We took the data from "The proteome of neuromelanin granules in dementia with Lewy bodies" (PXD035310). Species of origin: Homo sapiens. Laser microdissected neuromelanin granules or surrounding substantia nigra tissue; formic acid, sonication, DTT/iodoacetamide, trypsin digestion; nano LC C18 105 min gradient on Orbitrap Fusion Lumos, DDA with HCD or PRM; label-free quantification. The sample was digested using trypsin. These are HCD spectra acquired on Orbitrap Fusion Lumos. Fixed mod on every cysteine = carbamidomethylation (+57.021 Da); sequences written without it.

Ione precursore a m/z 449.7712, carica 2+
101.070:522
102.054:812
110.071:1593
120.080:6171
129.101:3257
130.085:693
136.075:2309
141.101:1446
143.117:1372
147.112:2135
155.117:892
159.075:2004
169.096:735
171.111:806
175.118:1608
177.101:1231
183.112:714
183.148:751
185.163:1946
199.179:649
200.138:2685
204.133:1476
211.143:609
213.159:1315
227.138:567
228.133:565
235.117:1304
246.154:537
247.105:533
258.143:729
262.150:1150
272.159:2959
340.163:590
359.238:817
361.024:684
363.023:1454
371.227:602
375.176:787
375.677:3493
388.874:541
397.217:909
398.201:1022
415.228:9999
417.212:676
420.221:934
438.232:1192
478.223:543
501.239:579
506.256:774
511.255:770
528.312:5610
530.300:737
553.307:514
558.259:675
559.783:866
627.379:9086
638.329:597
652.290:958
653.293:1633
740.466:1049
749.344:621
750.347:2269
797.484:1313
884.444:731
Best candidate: TGIVLPNGK
Certainty: confident
PTMs: none | Molecular formula: C40H71N11O12 | Calculated mass: 897.5284 Da | Error: -0.6 ppm | Intensity explained: 42% | Cleavages seen: 7 of 8 | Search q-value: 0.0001 | Protein match: Microtubule-associated protein 1A (MAP1A, P78559) | Residues: 227-235 | Protein's organism: Homo sapiens | Neutral mass: 897.528 Da | Order taken from the database: P6-N7
Peaks accounted for: 129.101 y1-H2O, 130.085 y1-NH3, 147.112 y1, 159.075 b2, 204.133 y2, 272.159 b3, 371.227 b4, 397.217 y4-H2O, 398.201 y4-NH3, 415.228 y4, 528.312 y5, 627.379 y6, 740.466 y7, 797.484 y8